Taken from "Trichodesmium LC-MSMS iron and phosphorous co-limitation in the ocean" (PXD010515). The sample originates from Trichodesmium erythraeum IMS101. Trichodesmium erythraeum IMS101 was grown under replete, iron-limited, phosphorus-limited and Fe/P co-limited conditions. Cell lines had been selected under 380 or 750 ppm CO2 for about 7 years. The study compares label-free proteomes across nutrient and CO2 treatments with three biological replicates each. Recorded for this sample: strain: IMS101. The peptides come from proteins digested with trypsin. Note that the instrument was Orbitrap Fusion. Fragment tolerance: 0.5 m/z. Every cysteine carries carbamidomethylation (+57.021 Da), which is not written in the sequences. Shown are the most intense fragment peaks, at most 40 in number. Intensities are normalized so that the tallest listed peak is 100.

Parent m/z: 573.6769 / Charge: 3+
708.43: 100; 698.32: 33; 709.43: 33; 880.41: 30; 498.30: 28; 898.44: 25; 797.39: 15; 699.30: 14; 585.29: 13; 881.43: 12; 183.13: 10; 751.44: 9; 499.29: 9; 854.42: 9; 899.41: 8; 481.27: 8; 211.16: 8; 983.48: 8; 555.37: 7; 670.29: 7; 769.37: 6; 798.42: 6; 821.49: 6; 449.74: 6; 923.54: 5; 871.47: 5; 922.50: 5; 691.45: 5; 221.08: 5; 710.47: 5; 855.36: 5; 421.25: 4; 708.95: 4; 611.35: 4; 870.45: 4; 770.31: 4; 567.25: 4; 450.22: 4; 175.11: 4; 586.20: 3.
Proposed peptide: RPEDSLVTIPLPIIR
P(correct): 0.99
Also possible: -
Modifications: none
Chemical formula: C78H135N21O22
Error: -0.1 ppm
Backbone bonds with an ion: 7 of 14
Protein's organism: Trichodesmium erythraeum
Precursor neutral mass: 1718.009 Da
Order not fixed by the main ion series: R1-S5, P10-L11, P12-I14
Assignments: y(1) 175.11; b(3)-H2O^2 183.13; b(8)^2 449.74; y(4) 498.30; y(4) 13C 499.29; b(5)-H2O 567.25; b(5) 585.29; b(5) 13C 586.20; a(6) 670.29; y(6)-NH3 691.45; b(6) 698.32; b(6) 13C 699.30; y(6) 708.43; b(7) 797.39; b(7) 13C 798.42; y(7) 821.49; b(8)-H2O 880.41; b(8)-H2O 13C 881.43; b(8) 898.44; b(8) 13C 899.41; y(8) 922.50